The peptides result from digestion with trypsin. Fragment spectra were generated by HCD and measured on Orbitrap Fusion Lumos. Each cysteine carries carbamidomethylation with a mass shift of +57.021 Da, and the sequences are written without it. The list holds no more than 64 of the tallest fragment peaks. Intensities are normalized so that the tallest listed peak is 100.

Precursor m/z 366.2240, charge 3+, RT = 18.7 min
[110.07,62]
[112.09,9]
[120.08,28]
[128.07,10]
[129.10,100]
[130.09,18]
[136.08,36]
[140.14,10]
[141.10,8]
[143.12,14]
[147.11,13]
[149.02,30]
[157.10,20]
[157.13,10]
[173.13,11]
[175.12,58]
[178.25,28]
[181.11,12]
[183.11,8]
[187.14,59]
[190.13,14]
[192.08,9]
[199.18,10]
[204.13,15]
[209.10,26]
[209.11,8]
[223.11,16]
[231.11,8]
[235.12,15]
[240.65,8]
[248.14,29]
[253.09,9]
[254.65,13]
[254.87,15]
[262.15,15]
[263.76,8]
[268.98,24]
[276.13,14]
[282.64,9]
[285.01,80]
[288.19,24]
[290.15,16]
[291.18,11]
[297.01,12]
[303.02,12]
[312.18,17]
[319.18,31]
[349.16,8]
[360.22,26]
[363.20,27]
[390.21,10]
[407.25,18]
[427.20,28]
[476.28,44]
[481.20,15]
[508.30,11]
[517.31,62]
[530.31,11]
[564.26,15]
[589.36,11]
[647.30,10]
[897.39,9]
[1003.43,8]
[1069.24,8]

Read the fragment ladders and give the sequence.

From precursor m/z 366.2240 and charge 3+, the neutral mass comes to 1095.650 Da.

From the C-terminus, the y series, with water plus one proton (19.018) as its origin:
y1 175.12: +156.10 = R
y2 262.15: +87.03 = S
y3 363.20: +101.05 = T
y4 476.28: +113.08 = L/I
y5 589.36: +113.08 = L/I
MH+ minus the last y ion: 507.30 = a gap (residues unknown)

From the N-terminus, the b series, with one proton (1.007) as its origin:
b ion 407.25: +406.24 = a gap (residues unknown)
b ion 508.30: +101.05 = T

Partial sequence: <406.24>TLLTSR. I and L are not distinguished.

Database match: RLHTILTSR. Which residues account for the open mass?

The gap of 406.24 is RLH, calculated 406.244.
Calculated mass 1095.651 Da; observed 1095.650 Da.

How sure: very high, 99%
Assigned peaks: 175.12 = y1; 262.15 = y2; 363.20 = y3; 476.28 = y4; 589.36 = y5; 407.25 = b3; 204.13 = b3^2+; 508.30 = b4; 254.65 = b4^2+; 360.22 = parent-H2O^3+; 110.07 = H immonium; 112.09 = R-NH3 immonium